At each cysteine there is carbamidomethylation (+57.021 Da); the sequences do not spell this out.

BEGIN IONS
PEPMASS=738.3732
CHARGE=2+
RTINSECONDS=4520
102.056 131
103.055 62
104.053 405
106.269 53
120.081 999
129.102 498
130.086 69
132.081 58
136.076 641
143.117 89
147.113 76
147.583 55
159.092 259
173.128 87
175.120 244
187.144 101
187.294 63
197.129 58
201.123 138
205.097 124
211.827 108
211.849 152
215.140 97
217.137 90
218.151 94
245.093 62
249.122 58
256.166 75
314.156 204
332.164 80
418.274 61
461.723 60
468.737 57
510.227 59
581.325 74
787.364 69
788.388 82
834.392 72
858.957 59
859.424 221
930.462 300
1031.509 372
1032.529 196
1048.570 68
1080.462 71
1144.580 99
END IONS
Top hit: LSMLTAYDYSIAK - confident
PTMs: none
Mass error: -4.0 ppm
Explained intensity: 51%
Backbone bonds with an ion: 9 of 12
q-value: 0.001
From protein: 3-methyl-2-oxobutanoate hydroxymethyltransferase (panB, Q18C32)
Location: 18-30
Taxon: Clostridioides difficile
Neutral mass: 1474.732 Da
Interpreted peaks: M immonium at 104.05, y1-H2O+ at 129.10, y1-NH3+ at 130.09, Y immonium at 136.08, y1+ at 147.11, a2+ at 173.13, internal LT-CO at 187.14, internal LT-H2O at 197.13, b2+ at 201.12, internal LT at 215.14, y2+ at 218.15, b3-H2O+ at 314.16, b3+ at 332.16, y4+ at 418.27, y5+ at 581.33, y7+ at 859.42, y8+ at 930.46, y9+ at 1031.51, y10+ at 1144.58

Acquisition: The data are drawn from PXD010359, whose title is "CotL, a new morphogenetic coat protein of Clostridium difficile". The material is from Clostridioides difficile 630. Protease for the digest: trypsin. Fragmentation was carried out by HCD, with Q Exactive HF as the instrument.